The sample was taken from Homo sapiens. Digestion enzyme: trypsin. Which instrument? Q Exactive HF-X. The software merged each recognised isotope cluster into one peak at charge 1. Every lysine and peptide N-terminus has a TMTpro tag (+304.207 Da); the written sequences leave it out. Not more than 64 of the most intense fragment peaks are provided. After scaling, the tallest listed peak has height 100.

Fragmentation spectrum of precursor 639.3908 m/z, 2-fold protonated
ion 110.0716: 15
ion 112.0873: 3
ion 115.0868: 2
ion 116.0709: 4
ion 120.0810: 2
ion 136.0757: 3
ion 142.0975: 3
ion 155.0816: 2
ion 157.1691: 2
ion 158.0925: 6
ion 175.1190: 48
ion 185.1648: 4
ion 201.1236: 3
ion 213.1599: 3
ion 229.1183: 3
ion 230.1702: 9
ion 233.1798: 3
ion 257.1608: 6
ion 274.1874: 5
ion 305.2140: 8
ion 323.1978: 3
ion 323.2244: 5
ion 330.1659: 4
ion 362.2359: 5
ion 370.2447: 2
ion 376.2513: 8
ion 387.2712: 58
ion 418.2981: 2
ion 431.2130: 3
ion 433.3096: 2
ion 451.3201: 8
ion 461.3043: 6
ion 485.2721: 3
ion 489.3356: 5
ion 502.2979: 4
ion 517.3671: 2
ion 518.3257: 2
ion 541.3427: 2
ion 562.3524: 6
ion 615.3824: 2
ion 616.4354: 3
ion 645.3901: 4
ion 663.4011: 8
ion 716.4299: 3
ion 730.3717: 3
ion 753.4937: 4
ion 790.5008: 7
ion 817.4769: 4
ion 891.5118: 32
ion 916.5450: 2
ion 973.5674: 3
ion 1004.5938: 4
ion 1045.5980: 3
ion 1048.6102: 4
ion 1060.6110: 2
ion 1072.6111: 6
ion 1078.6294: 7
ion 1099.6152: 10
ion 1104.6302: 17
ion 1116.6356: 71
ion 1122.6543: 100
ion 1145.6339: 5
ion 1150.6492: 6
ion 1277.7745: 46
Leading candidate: GVTTLDIVR, probability 99%
Modifications: only the fixed ones; Formula: C50[13C]7H101N13[15N]2O17; Calculated monoisotopic mass: 1276.7675 Da; Precursor mass error: -0.4 ppm; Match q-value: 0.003; From protein: Malate dehydrogenase, mitochondrial (MDH2, P40926); Residues: 168-176; Protein's organism: Homo sapiens; Observed mass: 1276.767 Da; Termini: one end was not made by the enzyme
Marked peaks: {"y3+": 387.2712, "y1+": 175.1190, "prec+": 1277.7745, "b6+": 891.5118, "intact tag": 305.2140, "b4+": 663.4011, "y2-NH3+": 257.1608, "y1-NH3+": 158.0925, "b2+": 461.3043, "b3+": 562.3524, "b1+": 362.2359, "y2+": 274.1874, "internal TLD": 330.1659, "y7+": 817.4769, "b7+": 1004.5938, "y4+": 502.2979, "b4-H2O+": 645.3901, "internal TTLD": 431.2130, "immonium R-NH3": 112.0873, "y4-NH3+": 485.2721, "y6+": 716.4299, "a2+": 433.3096, "y5+": 615.3824, "y3-NH3+": 370.2447, "y8+": 916.5450}